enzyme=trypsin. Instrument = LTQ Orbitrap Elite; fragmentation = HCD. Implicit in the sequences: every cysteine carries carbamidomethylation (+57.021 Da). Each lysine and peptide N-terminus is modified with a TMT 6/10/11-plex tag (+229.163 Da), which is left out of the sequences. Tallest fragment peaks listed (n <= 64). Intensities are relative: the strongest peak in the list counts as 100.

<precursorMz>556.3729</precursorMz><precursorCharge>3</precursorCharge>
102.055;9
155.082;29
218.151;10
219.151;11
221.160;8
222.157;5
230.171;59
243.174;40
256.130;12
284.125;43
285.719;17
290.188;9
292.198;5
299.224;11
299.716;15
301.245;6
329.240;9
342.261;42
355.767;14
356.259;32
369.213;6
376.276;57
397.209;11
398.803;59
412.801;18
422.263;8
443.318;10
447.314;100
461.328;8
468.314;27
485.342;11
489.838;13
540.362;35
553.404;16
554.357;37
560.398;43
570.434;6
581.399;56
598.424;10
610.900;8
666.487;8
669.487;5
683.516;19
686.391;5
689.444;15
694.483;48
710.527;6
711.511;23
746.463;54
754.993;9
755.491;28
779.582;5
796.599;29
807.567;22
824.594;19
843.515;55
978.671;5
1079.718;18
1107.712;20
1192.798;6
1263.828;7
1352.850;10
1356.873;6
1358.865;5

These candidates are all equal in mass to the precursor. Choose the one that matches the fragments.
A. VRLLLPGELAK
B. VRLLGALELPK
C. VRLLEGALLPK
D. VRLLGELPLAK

A fits best. A count of matched b and y ions gives 22 for A, 8 for B, 8 for C and 13 for D.

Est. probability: 99%
Peaks accounted for: y1 = 376.276 | y2 = 447.314 | y3 = 560.398 | y4 = 689.444 | y5 = 746.463 | y6 = 843.515 | y6 2+ = 422.263 | b1 = 329.240 | b2 = 485.342 | b2 2+ = 243.174 | b3 = 598.424 | b3 2+ = 299.716 | b4 = 711.511 | b4 2+ = 356.259 | b5 = 824.594 | b5 2+ = 412.801 | b6 2+ = 461.328 | b7 = 978.671 | b7 2+ = 489.838 | b8 = 1107.712 | b8 2+ = 554.357 | b9 2+ = 610.900 | b2-NH3 = 468.314 | b3-NH3 = 581.399 | b4-NH3 = 694.483 | b5-NH3 = 807.567 | a1 = 301.245 | a3 = 570.434 | a4 = 683.516 | a5 = 796.599 | a8 = 1079.718 | PG internal = 155.082 | PGE internal = 284.125 | LPGE internal = 397.209 | immonium E = 102.055 | cleaved tag = 230.171